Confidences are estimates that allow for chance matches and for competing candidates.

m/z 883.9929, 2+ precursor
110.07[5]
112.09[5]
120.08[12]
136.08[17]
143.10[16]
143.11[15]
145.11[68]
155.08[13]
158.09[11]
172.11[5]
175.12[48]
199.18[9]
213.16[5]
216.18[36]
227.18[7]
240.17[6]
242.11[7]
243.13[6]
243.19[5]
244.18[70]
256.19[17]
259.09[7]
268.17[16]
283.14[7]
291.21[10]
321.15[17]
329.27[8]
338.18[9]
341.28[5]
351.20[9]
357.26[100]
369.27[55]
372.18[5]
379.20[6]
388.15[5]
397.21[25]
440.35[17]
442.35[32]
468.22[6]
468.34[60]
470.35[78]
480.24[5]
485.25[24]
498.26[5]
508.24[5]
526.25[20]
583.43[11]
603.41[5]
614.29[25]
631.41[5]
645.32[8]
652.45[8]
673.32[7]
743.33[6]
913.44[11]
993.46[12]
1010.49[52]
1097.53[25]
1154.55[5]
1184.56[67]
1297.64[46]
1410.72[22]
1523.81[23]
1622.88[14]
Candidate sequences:
#1 [+144.1021]-VLLLSSPGLEEFYR | 99%
Modifications: an iTRAQ 4-plex tag on the N-terminus
Calculated mass: 1765.9736 Da
Mass error: -1.3 ppm
Species: Mus musculus
Neutral mass: 1765.971 Da
What each peak is: 112.09 imm R-NH3 | 120.08 imm F | 136.08 imm Y | 145.11 tag ion | 155.08 internal-PG | 158.09 y1-NH3 | 175.12 y1 | 199.18 internal-LL-CO | 216.18 a1 | 227.18 internal-LL | 242.11 internal-SPG | 243.13 internal-LE | 244.18 b1 | 259.09 internal-EE | 268.17 internal-PGL | 321.15 y2-NH3 | 329.27 a2 | 338.18 y2 | 357.26 b2 | 372.18 internal-LEE | 397.21 internal-PGLE | 442.35 a3 | 468.22 y3-NH3 | 470.35 b3 | 485.25 y3 | 526.25 internal-PGLEE | 583.43 b4 | 614.29 y4 | 652.45 b5-H2O | 673.32 internal-PGLEEF | 743.33 y5 | 913.44 y7 | 993.46 y8-NH3 | 1010.49 y8 | 1097.53 y9 | 1184.56 y10 | 1297.64 y11 | 1410.72 y12 | 1523.81 y13

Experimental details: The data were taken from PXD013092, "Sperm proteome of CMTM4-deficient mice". This sample is of Mus musculus origin. Sample details: material: sperm; itraq mix: Cmtm4 knockout and wild type. The proteins were cleaved with trypsin. Source instrument: Q Exactive.